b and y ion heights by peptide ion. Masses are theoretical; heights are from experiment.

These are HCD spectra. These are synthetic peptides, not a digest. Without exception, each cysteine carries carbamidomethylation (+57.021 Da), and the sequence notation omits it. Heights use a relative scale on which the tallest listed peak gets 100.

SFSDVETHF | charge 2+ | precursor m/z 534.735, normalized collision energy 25
166.0863 3 y1
235.1077 36 b2
303.1452 8 y2
322.1397 6 b3
404.1928 7 y3
417.6851 2 y7++
437.1667 4 b4
491.2193 5 y8++
533.2354 13 y4
536.2351 2 b5
632.3038 13 y5
747.3308 16 y6
834.3629 100 y7

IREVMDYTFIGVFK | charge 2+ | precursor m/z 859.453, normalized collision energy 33
147.1128 48 y1
270.1924 7 b2
294.1812 100 y2
393.2496 13 y3
399.2350 5 b3
450.2711 44 y4
498.3035 5 b4
504.7446 9 b8++
563.3552 16 y5
578.2788 7 b9++
629.3439 7 b5
663.3315 9 b11++
710.4236 10 y6
744.3709 63 b6
811.4713 5 y7
907.4342 14 b7
974.5346 13 y8
1008.4819 41 b8
1155.5503 73 b9
1268.6344 22 b10
1325.6559 83 b11
1424.7242 46 b12
1571.7926 18 b13

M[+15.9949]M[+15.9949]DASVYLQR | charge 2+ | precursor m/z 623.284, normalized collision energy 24
175.1190 19 y1
295.0781 49 b2
303.1775 30 y2
410.1050 27 b3
416.2616 45 y3
481.1421 49 b4
549.7661 5 y9++
568.1741 16 b5
579.3250 100 y4
667.2426 14 b6
678.3933 42 y5
765.4254 89 y6
830.3059 12 b7
836.4625 51 y7
943.3900 5 b8
951.4894 96 y8
1071.4485 4 b9
1098.5248 10 y9

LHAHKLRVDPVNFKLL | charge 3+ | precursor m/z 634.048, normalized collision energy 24
132.1019 2 y1
245.1860 3 y2
251.1503 3 b2
322.1874 1 b3
535.8145 6 b9++
584.3409 4 b10++
633.8751 20 b11++
634.3923 100 y5
690.8966 3 b12++
764.4308 4 b13++
825.4961 3 y14++
828.4783 4 b14++
830.5134 2 y7

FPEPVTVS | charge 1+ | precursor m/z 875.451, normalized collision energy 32
245.1284 12 b2
306.1660 7 y3
374.1711 28 b3
405.2344 2 y4
471.2238 6 b4
502.2871 100 y5
570.2922 40 b5
631.3297 6 y6
671.3399 21 b6
728.3825 14 y7
770.4083 46 b7

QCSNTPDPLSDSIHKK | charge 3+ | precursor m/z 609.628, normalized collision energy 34
147.1128 37 y1
275.2078 19 y2
289.0965 13 b2
306.6950 5 y5++
407.7245 9 y7++
412.2667 33 y3
464.2665 6 y8++
490.1714 9 b4
512.7929 81 y9++
525.3508 6 y4
570.3064 8 y10++
591.2191 18 b5
612.3828 26 y5
618.8328 28 y11++
669.3566 24 y12++
727.4097 27 y6
803.2988 21 b7
814.4418 100 y7
927.5258 28 y8
1024.5786 70 y9
1139.6055 9 y10
1236.6583 13 y11

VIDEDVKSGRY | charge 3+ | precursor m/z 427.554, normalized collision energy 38
182.0812 1 y1
213.1598 4 b2
305.6690 12 y5++
328.1867 1 b3
338.1823 2 y2
355.2032 11 y6++
395.2037 15 y3
412.7167 8 y7++
477.2380 8 y8++
482.2358 100 y4
534.7515 18 y9++
591.2935 3 y10++
610.3307 87 y5
709.3992 34 y6
824.4261 25 y7
953.4687 10 y8
1068.4956 11 y9

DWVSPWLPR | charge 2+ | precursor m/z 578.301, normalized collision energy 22
272.1717 15 y2
302.1135 89 b2
334.6976 8 y5++
378.2136 4 y6++
385.2558 3 y3
401.1819 36 b3
427.7478 2 y7++
488.2140 21 b4
520.7874 1 y8++
571.3351 2 y4
585.2667 1 b5
668.3879 61 y5
755.4199 100 y6
771.3461 2 b6
854.4883 71 y7
884.4301 7 b7

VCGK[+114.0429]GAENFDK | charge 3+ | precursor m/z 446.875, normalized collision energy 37
147.1128 43 y1
260.1064 15 b2
262.1397 52 y2
409.2082 38 y3
511.7487 5 y8++
523.2511 38 y4
652.2937 25 y5
687.3243 3 b6
723.3308 20 y6
780.3522 100 y7
1022.4902 6 y8

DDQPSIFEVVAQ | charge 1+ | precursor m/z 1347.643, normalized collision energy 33
147.0764 17 y1
218.1135 21 y2
231.0612 18 b2
317.1819 11 y3
359.1198 100 b3
416.2504 5 y4
456.1725 18 b4
543.2045 19 b5
656.2886 20 b6
803.3570 18 b7
932.3996 23 b8
989.5302 2 y9
1031.4680 16 b9
1130.5364 3 b10

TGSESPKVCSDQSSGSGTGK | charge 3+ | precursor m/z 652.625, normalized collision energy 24
147.1128 2 y1
159.0764 42 b2
204.1343 8 y2
246.1084 20 b3
305.1819 2 y3
340.6641 2 y8++
362.2034 5 y4
375.1510 16 b4
404.6934 13 y9++
449.2354 3 y5
462.1831 11 b5
462.2069 3 y10++
473.7186 7 b9++
505.7229 3 y11++
506.2569 27 y6
517.2346 2 b10++
559.2358 1 b6
574.7480 27 b11++
585.7382 9 y12++
593.2889 53 y7
635.2724 11 y13++
638.7773 35 b12++
680.3210 86 y8
682.2933 22 b13++
687.3308 5 b7
699.3199 7 y14++
725.8094 3 b14++
747.8463 78 y15++
786.3992 10 b8
791.3623 100 y16++
808.3795 18 y9
826.3469 1 b17++
855.8836 41 y17++
876.8707 3 b18++
899.3996 77 y18++
923.4065 9 y10
927.9103 27 y19++
946.4299 8 b9
1010.4385 12 y11
1033.4619 4 b10
1148.4888 14 b11
1170.4691 4 y12
1276.5474 2 b12

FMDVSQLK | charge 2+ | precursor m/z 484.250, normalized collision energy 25
147.1128 2 y1
260.1969 2 y2
279.1162 14 b2
388.2554 1 y3
394.1431 10 b3
410.7153 2 y7++
475.2875 12 y4
493.2115 1 b4
574.3559 13 y5
689.3828 100 y6
820.4233 24 y7